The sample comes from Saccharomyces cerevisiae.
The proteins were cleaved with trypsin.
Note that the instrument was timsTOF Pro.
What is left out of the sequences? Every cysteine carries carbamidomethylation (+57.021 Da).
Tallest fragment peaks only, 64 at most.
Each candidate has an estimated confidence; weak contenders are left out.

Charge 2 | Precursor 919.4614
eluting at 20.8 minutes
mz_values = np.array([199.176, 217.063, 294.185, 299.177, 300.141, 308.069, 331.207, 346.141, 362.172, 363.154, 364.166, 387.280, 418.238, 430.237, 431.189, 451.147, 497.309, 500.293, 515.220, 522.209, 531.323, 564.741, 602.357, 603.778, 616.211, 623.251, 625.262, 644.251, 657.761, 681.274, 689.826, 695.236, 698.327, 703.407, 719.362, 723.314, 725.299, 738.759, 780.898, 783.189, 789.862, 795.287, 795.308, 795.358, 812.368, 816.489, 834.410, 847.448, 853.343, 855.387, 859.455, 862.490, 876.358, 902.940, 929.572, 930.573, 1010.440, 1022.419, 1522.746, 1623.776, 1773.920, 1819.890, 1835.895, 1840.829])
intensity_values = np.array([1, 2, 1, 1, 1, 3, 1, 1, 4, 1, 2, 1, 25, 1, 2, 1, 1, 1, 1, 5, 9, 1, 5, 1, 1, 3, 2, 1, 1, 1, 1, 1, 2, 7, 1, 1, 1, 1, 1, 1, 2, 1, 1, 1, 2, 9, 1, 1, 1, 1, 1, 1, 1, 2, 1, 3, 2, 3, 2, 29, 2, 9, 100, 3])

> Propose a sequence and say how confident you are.
TIM(+15.99)CTGDNILTAISVGR
Est. probability: 99%

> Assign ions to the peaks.
y15 at 1623.776, y4 at 418.238, y8 at 816.489, y5 at 531.323, y7 at 703.407, y6 at 602.357, b4 at 522.209, b3 at 362.172, b9 at 1022.419, b5 at 623.251, y3 at 331.207, b7 at 795.308, y9 at 929.572

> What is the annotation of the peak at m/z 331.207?
It is y3 at m/z 331.207: the last 3 residues (VGR), charge 1+.

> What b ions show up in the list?
b3, b4, b5, b7 and b9.